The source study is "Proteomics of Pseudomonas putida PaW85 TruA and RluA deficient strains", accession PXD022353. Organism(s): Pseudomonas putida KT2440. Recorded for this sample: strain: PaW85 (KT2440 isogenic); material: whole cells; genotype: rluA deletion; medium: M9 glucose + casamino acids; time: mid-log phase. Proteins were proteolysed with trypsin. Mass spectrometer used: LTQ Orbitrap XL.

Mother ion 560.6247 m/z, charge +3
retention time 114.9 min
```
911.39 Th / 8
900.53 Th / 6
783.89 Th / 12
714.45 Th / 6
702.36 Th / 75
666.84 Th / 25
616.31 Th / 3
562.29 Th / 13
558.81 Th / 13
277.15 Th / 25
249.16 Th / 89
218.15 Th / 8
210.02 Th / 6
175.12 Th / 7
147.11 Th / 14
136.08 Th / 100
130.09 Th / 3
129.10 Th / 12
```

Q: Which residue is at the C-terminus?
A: It is lysine (K).

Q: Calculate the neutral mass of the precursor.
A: The calculation (m/z − 1.00728) × 3 returns 1678.852 Da.

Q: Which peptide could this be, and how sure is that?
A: LYATDSEADLRNIAK
Reliability: 99%

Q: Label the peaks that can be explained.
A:
| m/z | ion |
|---|---|
| 136.08 | Y immonium |
| 249.16 | a2 |
| 702.36 | y13^2 |
| 666.84 | y12^2 |
| 277.15 | b2 |
| 147.11 | y1 |
| 558.81 | y10^2 |
| 783.89 | y14^2 |
| 129.10 | y1-H2O |
| 218.15 | y2 |
| 714.45 | y6 |
| 900.53 | y8 |
| 616.31 | y11^2 |
| 130.09 | y1-NH3 |